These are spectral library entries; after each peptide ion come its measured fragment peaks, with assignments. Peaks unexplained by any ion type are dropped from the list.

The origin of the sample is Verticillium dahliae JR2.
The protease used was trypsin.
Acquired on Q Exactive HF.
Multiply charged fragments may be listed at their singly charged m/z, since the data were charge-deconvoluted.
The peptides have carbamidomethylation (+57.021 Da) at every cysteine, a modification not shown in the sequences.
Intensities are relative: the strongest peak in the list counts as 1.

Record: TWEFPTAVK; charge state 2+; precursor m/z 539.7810
(84.045, 0.10) immonium E-H2O
(84.081, 0.12) immonium K-NH3
(102.056, 0.07) immonium E
(120.081, 0.18) immonium F
(129.103, 0.20) y_1-H2O
(130.086, 0.10) y_1-NH3
(143.118, 0.08) internal-AV-CO
(147.113, 0.19) y_1
(159.092, 0.12) immonium W
(171.113, 0.05) internal-AV
(181.098, 0.06) internal-PT-H2O
(199.108, 0.05) internal-PT
(201.124, 0.15) y_4-NH3++
(246.183, 0.06) y_2
(252.135, 0.07) internal-PTA-H2O
(260.139, 1.00) a_2
(270.146, 0.06) internal-PTA
(288.135, 0.52) b_2
(316.130, 0.05) internal-WE
(317.218, 0.08) y_3
(515.319, 0.42) y_5
(662.390, 0.29) y_6
(773.419, 0.16) y_7-H2O
(791.431, 0.55) y_7
(960.485, 0.09) y_8-NH3
Assignment confidence: 0.99

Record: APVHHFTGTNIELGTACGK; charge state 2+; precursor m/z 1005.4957
(169.097, 0.02) b_2
(204.134, 0.06) y_2
(250.155, 0.03) b_3-H2O
(275.125, 0.08) internal-HH
(285.135, 0.02) internal-HF
(334.187, 0.02) internal-PVH
(346.155, 0.02) y_3-H2O
(364.165, 0.20) y_3
(377.229, 0.07) a_4
(405.225, 0.17) b_4
(435.202, 0.12) y_4
(514.289, 0.08) a_5
(536.250, 0.05) y_5
(542.284, 0.14) b_5
(575.259, 0.01) y_6-H2O
(593.272, 0.20) y_6
(661.357, 0.04) a_6
(689.352, 0.11) b_6
(706.356, 0.15) y_7
(772.387, 0.03) b_7-H2O
(790.400, 0.04) b_7
(814.916, 0.02) b_16-H2O++
(817.390, 0.02) y_8-H2O
(835.397, 0.08) y_8
(847.415, 0.01) b_8
(930.460, 0.02) b_9-H2O
(948.477, 0.04) b_9
(1062.516, 0.11) b_10
(1147.594, 0.02) a_11
(1163.574, 0.02) y_11
(1175.595, 0.09) b_11
(1220.595, 0.08) y_12
(1286.624, 0.01) b_12-H2O
(1304.639, 0.21) b_12
(1321.641, 0.14) y_13
(1389.719, 0.02) a_13
(1417.720, 0.13) b_13
(1450.697, 0.03) y_14-H2O
(1468.707, 0.22) y_14
(1474.747, 0.05) b_14
(1557.782, 0.07) b_15-H2O
(1575.802, 0.03) b_15
(1587.765, 0.03) y_15-H2O
(1605.770, 0.26) y_15
(1646.834, 0.06) b_16
(1724.815, 0.04) y_16-H2O
(1742.829, 0.25) y_16
(1806.865, 0.02) b_17
(1841.898, 0.02) y_17
(1863.882, 0.02) b_18
(1938.950, 0.05) y_18
(2009.985, 1.00) precursor
Assignment confidence: 0.99

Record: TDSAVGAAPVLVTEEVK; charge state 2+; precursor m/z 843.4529
(129.102, 0.04) y_1-H2O
(159.077, 0.06) internal-SA
(189.088, 0.04) a_2
(197.129, 0.04) internal-PV
(201.124, 0.03) internal-VT
(217.082, 0.22) b_2
(228.135, 0.04) internal-AVG
(240.134, 0.04) internal-AAP
(246.181, 0.04) y_2
(256.093, 0.08) internal-DSA-H2O
(258.145, 0.07) internal-SAV
(274.103, 0.06) internal-DSA
(286.103, 0.33) b_3-H2O
(297.154, 0.04) internal-GAAP
(299.171, 0.04) internal-AVGA
(304.113, 0.22) b_3
(310.213, 0.09) internal-PVL
(347.155, 0.04) a_4
(357.140, 0.51) b_4-H2O
(360.140, 0.04) internal-TEE
(373.174, 0.04) internal-DSAV
(375.151, 0.31) b_4
(409.281, 0.07) internal-PVLV
(446.226, 0.08) a_5
(456.209, 0.07) b_5-H2O
(474.220, 0.11) b_5
(504.271, 0.05) y_4
(510.325, 0.03) internal-PVLVT
(513.231, 0.04) b_6-H2O
(584.268, 0.09) b_7-H2O
(602.277, 0.05) b_7
(605.315, 0.23) y_5
(639.375, 0.04) internal-PVLVTE
(655.307, 0.07) b_8-H2O
(673.317, 0.04) b_8
(704.383, 0.12) y_6
(817.467, 0.10) y_7
(1013.588, 0.86) y_9
(1084.625, 0.32) y_10
(1155.658, 0.20) y_11
(1212.683, 1.00) y_12
(1311.751, 0.22) y_13
Assignment confidence: 0.99

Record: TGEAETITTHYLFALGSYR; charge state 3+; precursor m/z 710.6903
(159.077, 0.84) b_2
(171.113, 0.10) internal-LG
(173.092, 0.10) internal-EA-CO
(175.119, 0.25) y_1
(187.071, 0.30) internal-GE
(187.144, 0.11) internal-TI-CO
(201.087, 0.39) internal-EA
(213.086, 0.14) internal-ET-H2O
(215.139, 0.16) internal-TI
(231.098, 0.10) internal-ET
(233.165, 0.53) internal-LF-CO
(239.113, 0.09) internal-TH
(258.109, 0.30) internal-GEA
(261.160, 0.25) internal-LF
(270.107, 0.14) b_3-H2O
(284.124, 0.13) internal-AET-H2O
(288.119, 0.64) b_3
(302.134, 0.20) internal-AET
(340.160, 0.10) internal-TTH
(341.145, 0.09) b_4-H2O
(359.154, 0.17) b_4
(482.235, 0.55) y_4
(595.319, 0.31) y_5
(613.822, 0.16) y_10++
(666.357, 0.57) y_6
(714.867, 0.20) y_12++
(813.427, 0.89) y_7
(821.939, 0.24) y_14++
(926.511, 0.79) y_8
(1089.574, 1.00) y_9
(1226.629, 0.42) y_10
(1327.680, 0.24) y_11
(1428.716, 0.23) y_12
(1541.806, 0.14) y_13
(1753.888, 0.12) y_15-H2O
(1842.942, 0.39) y_16
Assignment confidence: 0.99